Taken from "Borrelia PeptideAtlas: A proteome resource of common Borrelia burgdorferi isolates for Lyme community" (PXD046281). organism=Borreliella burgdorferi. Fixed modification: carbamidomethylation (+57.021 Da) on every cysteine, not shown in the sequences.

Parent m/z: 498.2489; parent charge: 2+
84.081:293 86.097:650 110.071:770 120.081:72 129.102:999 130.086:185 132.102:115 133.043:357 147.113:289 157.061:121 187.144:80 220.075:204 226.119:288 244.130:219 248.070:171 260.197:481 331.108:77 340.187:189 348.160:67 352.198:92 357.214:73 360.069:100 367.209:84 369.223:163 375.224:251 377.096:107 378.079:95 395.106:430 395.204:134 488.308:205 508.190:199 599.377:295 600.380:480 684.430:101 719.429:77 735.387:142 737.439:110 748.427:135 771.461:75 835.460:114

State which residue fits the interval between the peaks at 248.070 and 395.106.
The match is methionine (M) with oxidation: gap 147.036, residue mass 147.035.

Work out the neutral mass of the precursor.
Mass (neutral) 994.483 Da, computed as (m/z − 1.00728) × 2.

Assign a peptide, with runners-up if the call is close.
CSM(ox)LLDKL, 99%

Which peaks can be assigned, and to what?
| m/z | ion |
|---|---|
| 132.10 | y1 |
| 260.20 | y2 |
| 375.22 | y3 |
| 488.31 | y4 |
| 748.43 | y6 |
| 835.46 | y7 |
| 248.07 | b2 |
| 395.11 | b3 |
| 508.19 | b4 |
| 357.21 | y3-H2O |
| 684.43 | y6-CH4SO |
| 771.46 | y7-CH4SO |
| 331.11 | b3-CH4SO |
| 377.10 | b3-H2O |
| 133.04 | a1 |
| 220.08 | a2 |
| 348.16 | internal SM(ox)L |
| 84.08 | immonium K-NH3 |
| 86.10 | immonium L/I |

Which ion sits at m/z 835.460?
m/z 835.460 is assigned as y7, that is, the last 7 residues (SMLLDKL), charge 1+.